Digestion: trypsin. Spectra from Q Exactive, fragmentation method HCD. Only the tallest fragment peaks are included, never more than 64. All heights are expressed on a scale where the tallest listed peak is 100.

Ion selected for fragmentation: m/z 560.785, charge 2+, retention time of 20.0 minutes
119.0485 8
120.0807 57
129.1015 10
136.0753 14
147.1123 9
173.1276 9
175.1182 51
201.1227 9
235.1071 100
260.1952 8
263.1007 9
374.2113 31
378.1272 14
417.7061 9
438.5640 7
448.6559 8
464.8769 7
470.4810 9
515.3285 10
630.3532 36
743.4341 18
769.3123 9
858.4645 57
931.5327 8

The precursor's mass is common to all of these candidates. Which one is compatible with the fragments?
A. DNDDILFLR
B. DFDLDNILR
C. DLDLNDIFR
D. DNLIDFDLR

Choose B, DFDLDNILR. b and y ion matches: 1 for A, 7 for B, 1 for C and 1 for D.

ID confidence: 99%
Peak identities: y1 (175.1182), y4 (515.3285), y5 (630.3532), y6 (743.4341), y7 (858.4645), b2 (263.1007), b3 (378.1272), a2 (235.1071), imm. F (120.0807)